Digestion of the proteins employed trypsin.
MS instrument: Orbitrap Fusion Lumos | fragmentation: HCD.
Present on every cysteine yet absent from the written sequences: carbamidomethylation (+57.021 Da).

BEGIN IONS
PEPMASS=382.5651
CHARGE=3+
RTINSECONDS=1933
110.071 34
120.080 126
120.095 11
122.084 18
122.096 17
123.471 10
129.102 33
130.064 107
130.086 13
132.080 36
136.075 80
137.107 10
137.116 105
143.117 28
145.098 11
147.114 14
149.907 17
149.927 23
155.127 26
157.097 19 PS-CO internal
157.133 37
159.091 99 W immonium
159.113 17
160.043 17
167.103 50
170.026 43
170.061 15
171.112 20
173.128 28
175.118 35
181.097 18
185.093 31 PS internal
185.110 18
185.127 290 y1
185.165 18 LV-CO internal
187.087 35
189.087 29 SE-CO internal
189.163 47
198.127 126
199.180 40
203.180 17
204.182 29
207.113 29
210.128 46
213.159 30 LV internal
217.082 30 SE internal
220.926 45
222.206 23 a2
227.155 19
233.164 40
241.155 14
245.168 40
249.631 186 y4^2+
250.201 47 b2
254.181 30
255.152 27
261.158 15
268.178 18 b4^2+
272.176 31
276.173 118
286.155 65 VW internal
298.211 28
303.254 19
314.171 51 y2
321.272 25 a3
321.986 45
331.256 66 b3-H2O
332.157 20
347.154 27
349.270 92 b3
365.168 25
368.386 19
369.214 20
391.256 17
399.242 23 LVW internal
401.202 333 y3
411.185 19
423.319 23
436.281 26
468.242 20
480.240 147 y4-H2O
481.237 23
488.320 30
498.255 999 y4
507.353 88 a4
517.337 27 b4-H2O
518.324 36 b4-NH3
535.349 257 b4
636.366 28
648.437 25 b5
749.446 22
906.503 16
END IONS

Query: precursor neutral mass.
The calculation (m/z − 1.00728) × 3 returns 1144.673 Da.

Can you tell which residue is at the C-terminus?
It is arginine (R).

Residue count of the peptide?
9 residues long.

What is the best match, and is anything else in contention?
K[Label:13C(6)15N(2)]LVWIPSER[Label:13C(6)15N(4)], probability 0.99

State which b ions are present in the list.
b2, b3, b4 and b5.

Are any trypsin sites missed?
Zero missed sites.